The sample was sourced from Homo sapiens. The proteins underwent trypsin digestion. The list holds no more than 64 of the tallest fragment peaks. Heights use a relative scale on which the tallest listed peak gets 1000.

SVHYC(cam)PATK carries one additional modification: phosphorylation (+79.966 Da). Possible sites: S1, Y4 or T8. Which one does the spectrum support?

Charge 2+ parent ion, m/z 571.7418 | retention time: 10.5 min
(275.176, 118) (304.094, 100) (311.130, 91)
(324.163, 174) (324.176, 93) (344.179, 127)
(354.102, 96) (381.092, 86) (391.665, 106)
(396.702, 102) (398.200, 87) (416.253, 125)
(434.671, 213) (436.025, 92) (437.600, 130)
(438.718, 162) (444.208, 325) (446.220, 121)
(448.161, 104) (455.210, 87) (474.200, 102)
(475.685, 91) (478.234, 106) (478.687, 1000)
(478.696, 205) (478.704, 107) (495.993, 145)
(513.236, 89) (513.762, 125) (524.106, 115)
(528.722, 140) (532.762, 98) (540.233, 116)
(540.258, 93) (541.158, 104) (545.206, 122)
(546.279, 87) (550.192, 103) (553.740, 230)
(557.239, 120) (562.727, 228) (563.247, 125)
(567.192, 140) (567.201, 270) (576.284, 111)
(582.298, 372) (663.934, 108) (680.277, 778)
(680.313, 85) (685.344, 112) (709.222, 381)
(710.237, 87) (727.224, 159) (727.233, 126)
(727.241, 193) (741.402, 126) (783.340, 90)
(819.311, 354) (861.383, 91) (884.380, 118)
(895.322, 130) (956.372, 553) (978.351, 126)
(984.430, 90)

Looking at y7(2+) at 478.687, y6 at 819.311 and y7 at 956.372, the match is with Y4, not with S1. Judged by b4 at 567.192, b5 at 727.224 and b7 at 895.322, the fit is to Y4 and not to T8. The modification is assigned to Y4: SVHY(ph)C(cam)PATK.

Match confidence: 99%
Identified fragments: 478.69 y7(2+), 956.37 y7, 709.22 b5-H2O, 819.31 y6, 562.73 parent-H2O(2+), 324.16 b3, 727.22 b5, 567.19 b4, 895.32 b7, 978.35 b8-H2O, 416.25 y4, 576.28 y5, 448.16 b7(2+)